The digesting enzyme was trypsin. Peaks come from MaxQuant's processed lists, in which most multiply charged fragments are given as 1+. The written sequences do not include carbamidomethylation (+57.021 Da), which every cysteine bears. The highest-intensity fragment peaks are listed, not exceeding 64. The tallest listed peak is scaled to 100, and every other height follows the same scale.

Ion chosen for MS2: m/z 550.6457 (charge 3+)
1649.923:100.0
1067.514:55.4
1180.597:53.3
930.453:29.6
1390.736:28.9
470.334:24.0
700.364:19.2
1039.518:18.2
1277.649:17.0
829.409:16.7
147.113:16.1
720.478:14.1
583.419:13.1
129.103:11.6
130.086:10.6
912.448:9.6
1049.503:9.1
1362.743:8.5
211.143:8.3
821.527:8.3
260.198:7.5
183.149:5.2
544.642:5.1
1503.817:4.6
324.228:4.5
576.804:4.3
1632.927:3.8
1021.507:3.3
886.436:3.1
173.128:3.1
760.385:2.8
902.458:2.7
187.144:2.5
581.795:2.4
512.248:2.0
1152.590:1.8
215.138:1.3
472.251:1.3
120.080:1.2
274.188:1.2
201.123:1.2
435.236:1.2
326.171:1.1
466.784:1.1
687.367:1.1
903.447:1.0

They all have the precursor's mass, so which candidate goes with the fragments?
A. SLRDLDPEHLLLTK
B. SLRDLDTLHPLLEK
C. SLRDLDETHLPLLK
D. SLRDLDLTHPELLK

Choice C, SLRDLDETHLPLLK.

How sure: near certain
Fragment assignments: 129.103: y1-H2O, 130.086: y1-NH3, 147.113: y1, 173.128: a2, 183.149: int(LP-CO), 187.144: y3²⁺, 201.123: b2, 211.143: int(LP), 260.198: y2, 324.228: int(LPL), 466.784: y8-H2O²⁺, 470.334: y4, 472.251: b4, 544.642: precursor-H2O³⁺, 581.795: b10-H2O²⁺, 583.419: y5, 700.364: b6, 720.478: y6, 821.527: y7, 829.409: b7, 902.458: a8, 912.448: b8-H2O, 930.453: b8, 1039.518: a9, 1049.503: b9-H2O, 1067.514: b9, 1180.597: b10, 1277.649: b11, 1362.743: a12, 1390.736: b12, 1503.817: b13, 1649.923: precursor